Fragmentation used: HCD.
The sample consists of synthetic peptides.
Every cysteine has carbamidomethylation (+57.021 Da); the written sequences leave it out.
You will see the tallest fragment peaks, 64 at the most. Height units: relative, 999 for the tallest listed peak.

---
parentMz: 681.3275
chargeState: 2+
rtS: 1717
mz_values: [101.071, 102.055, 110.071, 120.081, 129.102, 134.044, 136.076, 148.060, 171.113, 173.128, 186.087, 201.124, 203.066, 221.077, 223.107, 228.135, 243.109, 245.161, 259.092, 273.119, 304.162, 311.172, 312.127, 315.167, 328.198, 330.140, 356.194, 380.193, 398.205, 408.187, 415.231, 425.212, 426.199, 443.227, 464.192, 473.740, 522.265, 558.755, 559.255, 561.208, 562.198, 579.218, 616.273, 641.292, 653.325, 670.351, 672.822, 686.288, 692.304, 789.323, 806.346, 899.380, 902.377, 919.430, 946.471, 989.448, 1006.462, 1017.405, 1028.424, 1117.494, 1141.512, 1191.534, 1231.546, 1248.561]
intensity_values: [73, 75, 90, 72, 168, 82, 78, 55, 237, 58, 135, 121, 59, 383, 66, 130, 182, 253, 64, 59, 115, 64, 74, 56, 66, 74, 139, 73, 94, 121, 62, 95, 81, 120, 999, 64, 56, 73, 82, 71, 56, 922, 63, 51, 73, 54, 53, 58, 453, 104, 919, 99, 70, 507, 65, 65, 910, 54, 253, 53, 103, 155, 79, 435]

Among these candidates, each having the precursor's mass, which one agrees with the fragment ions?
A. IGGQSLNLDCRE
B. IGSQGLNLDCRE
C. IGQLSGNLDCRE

Select A (IGGQSLNLDCRE). Count the b and y ions that match: 15 for A, 12 for B and 10 for C.

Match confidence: 99%
What each peak is: {"immonium Q": 101.071, "immonium E": 102.055, "y1": 148.060, "b2": 171.113, "internal SL-CO": 173.128, "internal GQ": 186.087, "internal SL": 201.124, "b3": 228.135, "internal GGQ": 243.109, "internal GQS": 273.119, "y2": 304.162, "internal SLN": 315.167, "a4": 328.198, "internal GGQS": 330.140, "b4": 356.194, "a5": 415.231, "b5-H2O": 425.212, "b5-NH3": 426.199, "b5": 443.227, "y3": 464.192, "y9-H2O 2+": 558.755, "y9-NH3 2+": 559.255, "y4-H2O": 561.208, "y4-NH3": 562.198, "y4": 579.218, "y11-NH3 2+": 616.273, "b7-NH3": 653.325, "b7": 670.351, "y5": 692.304, "y6-NH3": 789.323, "y6": 806.346, "y7": 919.430, "y8": 1006.462, "y9-NH3": 1117.494, "y10": 1191.534, "y11-NH3": 1231.546, "y11": 1248.561}